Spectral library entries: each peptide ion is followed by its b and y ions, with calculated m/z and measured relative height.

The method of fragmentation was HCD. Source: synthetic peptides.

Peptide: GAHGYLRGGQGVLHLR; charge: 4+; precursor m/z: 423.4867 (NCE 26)
129.066	4	b(2)
175.119	11	y(1)
213.135	33	y(3)++
266.125	16	b(3)
269.677	25	y(4)++
288.203	32	y(2)
323.146	3	b(4)
347.722	4	y(6)++
378.201	1	b(7)++
425.262	91	y(3)
435.222	7	b(9)++
456.933	5	y(12)+++
468.581	1	b(14)+++
468.772	4	y(9)++
475.941	53	y(13)+++
486.210	3	b(5)
499.252	20	b(10)++
521.627	50	y(14)+++
527.763	100	b(11)++
538.346	69	y(4)
545.306	1	y(15)+++
577.297	47	b(12)++
603.365	8	y(11)++
633.839	10	b(13)++
637.414	3	y(5)
684.897	2	y(12)++
694.436	5	y(6)
713.407	10	y(13)++
1054.518	3	b(11)
1153.586	1	b(12)

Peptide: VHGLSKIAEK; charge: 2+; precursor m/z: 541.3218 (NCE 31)
147.113	20	y(1)
237.135	64	b(2)
276.155	6	y(2)
294.156	9	b(3)
347.193	6	y(3)
407.240	2	b(4)
460.277	5	y(4)
491.788	100	y(9)++
588.372	2	y(5)
622.367	2	b(6)
675.404	7	y(6)
735.451	2	b(7)
788.488	6	y(7)
806.488	2	b(8)
845.509	81	y(8)
935.531	4	b(9)
982.568	1	y(9)

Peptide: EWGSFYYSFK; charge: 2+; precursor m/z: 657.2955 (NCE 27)
147.113	10	y(1)
294.181	12	y(2)
316.129	8	b(2)
373.151	2	b(3)
381.213	31	y(3)
427.708	5	y(6)++
471.224	2	y(7)++
544.277	40	y(4)
592.774	5	y(9)++
707.340	61	y(5)
854.408	48	y(6)
941.440	23	y(7)
998.462	100	y(8)
1184.541	1	y(9)

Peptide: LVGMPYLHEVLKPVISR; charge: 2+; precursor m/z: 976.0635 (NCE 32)
175.119	10	y(1)
213.160	12	b(2)
262.151	7	y(2)
270.181	63	b(3)
375.235	4	y(3)
401.222	6	b(4)
474.303	1	y(4)
498.274	2	b(5)
520.827	2	y(9)++
571.356	53	y(5)
589.356	26	y(10)++
645.898	14	y(11)++
661.338	6	b(6)
699.451	26	y(6)
727.430	4	y(12)++
774.422	4	b(7)
775.956	100	y(13)++
812.535	30	y(7)
841.477	9	y(14)++
869.987	29	y(15)++
911.604	33	y(8)
919.521	11	y(16)++
1040.646	45	y(9)
1139.592	10	b(10)
1177.705	75	y(10)
1252.676	7	b(11)
1290.789	21	y(11)
1380.771	6	b(12)
1453.853	12	y(12)
1550.905	58	y(13)
1738.967	7	y(15)